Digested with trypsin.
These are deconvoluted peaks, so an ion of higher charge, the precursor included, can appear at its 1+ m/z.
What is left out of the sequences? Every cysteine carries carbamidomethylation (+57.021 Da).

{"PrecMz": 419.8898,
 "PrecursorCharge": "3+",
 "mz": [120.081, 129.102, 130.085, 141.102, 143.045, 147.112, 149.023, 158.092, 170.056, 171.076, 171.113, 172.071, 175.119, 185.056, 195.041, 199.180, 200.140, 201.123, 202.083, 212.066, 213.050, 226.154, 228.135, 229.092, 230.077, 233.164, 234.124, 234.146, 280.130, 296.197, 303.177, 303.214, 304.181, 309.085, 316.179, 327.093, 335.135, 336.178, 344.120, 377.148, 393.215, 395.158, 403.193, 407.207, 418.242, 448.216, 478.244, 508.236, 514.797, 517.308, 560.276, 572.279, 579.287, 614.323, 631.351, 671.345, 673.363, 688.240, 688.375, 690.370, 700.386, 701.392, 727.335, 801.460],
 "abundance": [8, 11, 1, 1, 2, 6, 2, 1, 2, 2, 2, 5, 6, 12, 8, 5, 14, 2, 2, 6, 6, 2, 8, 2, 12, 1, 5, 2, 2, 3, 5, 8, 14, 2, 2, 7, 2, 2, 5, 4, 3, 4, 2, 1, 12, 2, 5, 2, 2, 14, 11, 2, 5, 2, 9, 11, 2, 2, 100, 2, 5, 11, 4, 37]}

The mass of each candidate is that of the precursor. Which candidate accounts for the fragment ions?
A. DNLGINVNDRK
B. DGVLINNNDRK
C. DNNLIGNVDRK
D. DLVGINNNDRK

C
Matched b and y ions by option: 7 for A, 3 for B, 11 for C and 3 for D.

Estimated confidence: 99%
What each peak is:
- y1-H2O, 129.102
- y1-NH3, 130.085
- y1, 147.112
- int(IG), 171.113
- int(GN), 172.071
- int(NL-CO), 200.140
- a2, 202.083
- b2-H2O, 212.066
- b2-NH3, 213.050
- int(NL), 228.135
- int(NN), 229.092
- b2, 230.077
- y2, 303.214
- y5^2, 316.179
- b3-NH3, 327.093
- y6-NH3^2, 336.178
- b3, 344.120
- y3, 418.242
- y9^2, 514.797
- y4, 517.308
- y5-NH3, 614.323
- y5, 631.351
- y6-NH3, 671.345
- y6, 688.375
- y7, 801.460